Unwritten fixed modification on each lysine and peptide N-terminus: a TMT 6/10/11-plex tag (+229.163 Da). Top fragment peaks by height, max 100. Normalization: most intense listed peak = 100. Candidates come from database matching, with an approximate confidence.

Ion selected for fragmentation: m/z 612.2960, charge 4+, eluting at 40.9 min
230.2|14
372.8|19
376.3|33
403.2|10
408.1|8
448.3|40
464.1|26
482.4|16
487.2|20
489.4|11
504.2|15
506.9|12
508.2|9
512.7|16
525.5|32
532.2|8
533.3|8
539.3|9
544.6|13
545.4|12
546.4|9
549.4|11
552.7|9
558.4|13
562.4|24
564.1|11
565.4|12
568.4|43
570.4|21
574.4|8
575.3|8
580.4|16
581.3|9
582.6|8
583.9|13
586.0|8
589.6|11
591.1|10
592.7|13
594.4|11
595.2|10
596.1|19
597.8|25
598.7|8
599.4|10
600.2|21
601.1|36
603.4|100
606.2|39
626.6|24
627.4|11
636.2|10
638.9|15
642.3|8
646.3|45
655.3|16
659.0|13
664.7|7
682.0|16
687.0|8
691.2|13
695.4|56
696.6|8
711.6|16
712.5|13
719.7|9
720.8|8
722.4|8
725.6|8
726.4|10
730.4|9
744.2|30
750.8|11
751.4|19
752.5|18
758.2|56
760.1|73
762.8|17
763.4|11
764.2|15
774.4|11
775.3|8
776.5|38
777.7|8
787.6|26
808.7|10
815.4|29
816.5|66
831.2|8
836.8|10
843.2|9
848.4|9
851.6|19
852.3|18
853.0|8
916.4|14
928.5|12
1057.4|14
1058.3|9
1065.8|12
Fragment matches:
403.2  y3
487.2  b2
532.2  y4
568.4  y14^3+
570.4  y9^2+
597.8  b8^2+
646.3  y5
695.4  y11^2+
744.2  b4
760.1  y12^2+
774.4  y6
787.6  b11^2+
815.4  b5
816.5  y13^2+
836.8  b12^2+
916.4  y15^2+
928.5  b6
1057.4  b7
1058.3  b7 iso1
Top candidate: EQQEAIEHIDEVQNEIDR, carrying a sodium ion in place of a proton (+21.982 Da) at an undetermined site [highly likely]

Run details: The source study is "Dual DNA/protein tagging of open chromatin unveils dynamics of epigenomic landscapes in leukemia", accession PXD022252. Sample origin: Homo sapiens. The sample: material: nuclear lysate; extract: streptavidin enrichment of biotin-tagged chromatin proteins. Protein cleavage by trypsin. Fragmentation was carried out by CID, with LTQ Orbitrap as the instrument. The fragment scans are low resolution (about ±0.5 m/z).